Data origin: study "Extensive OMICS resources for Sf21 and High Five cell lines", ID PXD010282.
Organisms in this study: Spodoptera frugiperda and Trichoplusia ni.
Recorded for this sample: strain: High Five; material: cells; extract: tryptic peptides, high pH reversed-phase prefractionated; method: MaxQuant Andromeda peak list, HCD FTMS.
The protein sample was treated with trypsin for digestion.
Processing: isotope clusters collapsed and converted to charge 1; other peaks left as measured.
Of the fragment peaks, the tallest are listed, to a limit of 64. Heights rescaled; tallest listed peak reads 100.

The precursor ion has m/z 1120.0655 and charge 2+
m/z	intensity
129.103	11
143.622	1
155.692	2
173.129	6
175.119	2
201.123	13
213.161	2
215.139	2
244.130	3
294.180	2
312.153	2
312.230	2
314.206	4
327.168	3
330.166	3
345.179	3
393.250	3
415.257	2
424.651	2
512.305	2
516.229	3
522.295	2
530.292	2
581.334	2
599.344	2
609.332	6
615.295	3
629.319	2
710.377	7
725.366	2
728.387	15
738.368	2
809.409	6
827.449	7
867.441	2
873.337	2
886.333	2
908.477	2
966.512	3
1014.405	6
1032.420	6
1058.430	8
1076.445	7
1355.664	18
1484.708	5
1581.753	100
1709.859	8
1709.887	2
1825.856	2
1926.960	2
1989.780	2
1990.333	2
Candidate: TVITDKPEPYEVAAGSSATFR
Chance of being right: 0.99
Chemical formula: C99H155N25O34 | Mass error: -0.2 ppm | From protein: Hemolin (LOC113502124, A0A7E5WF33) | Protein positions: 515-535 | Precursor neutral mass: 2238.116 Da
Peaks accounted for:
a2 173.129
y1 175.119
b2 201.123
internal VI 213.161
internal IT 215.139
internal DK 244.130
b3 314.206
internal TDK-H2O 327.168
internal ITD 330.166
internal TDK 345.179
b4 415.257
b5 530.292
y7 725.366
y9 867.441
y10 966.512
y13 1355.664
y14 1484.708
y15 1581.753
y16 1709.859